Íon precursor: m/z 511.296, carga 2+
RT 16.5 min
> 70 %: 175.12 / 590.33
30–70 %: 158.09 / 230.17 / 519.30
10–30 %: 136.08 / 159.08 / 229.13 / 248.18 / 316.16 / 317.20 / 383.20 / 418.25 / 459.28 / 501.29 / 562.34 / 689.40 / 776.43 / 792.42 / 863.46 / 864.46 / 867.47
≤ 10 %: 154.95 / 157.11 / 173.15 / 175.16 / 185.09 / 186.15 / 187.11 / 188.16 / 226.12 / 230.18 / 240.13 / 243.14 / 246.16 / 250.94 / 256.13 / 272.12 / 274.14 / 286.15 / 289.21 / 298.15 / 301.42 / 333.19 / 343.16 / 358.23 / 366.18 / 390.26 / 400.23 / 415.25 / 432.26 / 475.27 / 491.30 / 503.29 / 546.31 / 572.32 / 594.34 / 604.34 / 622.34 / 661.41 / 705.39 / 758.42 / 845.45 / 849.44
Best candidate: (+229.16)-STTAVSAR
Probability correct: 0.99
Calculated mass: 1020.5767 Da
Intensity explained: 66%
Backbone bonds with an ion: 7 of 7
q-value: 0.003
Precursor neutral mass: 1020.577 Da
Peptide ends: one end was not made by the enzyme
Residues the ladder does not order: none
Labelled peaks: {"175.12": "y1", "246.16": "y2", "333.19": "y3", "432.26": "y4", "503.29": "y5", "604.34": "y6", "705.39": "y7", "317.20": "b1", "418.25": "b2", "519.30": "b3", "590.33": "b4", "689.40": "b5", "776.43": "b6", "157.11": "y1-H2O", "158.09": "y1-NH3", "229.13": "y2-NH3", "316.16": "y3-NH3", "243.14": "y5-H2O 2+", "501.29": "b3-H2O", "572.32": "b4-H2O", "758.42": "b6-H2O", "289.21": "a1", "390.26": "a2", "491.30": "a3", "562.34": "a4", "661.41": "a5", "159.08": "SA internal", "187.11": "VS internal", "256.13": "TTA-H2O internal", "274.14": "TTA internal", "230.17": "tag ion"}

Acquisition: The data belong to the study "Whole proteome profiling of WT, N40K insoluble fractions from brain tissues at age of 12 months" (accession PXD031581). The sample under study is from Mus musculus. Conditions of this sample: run type: fraction series; material: hippocampus; time: 12 months of age; extract: RIPA-insoluble fraction (8 M urea, 2% SDS); tmt mix: wild type and N40K transgenic; fraction: 29. The proteins were cleaved with trypsin. Mass spectrometer: Q Exactive HF. Fragmentation method: HCD.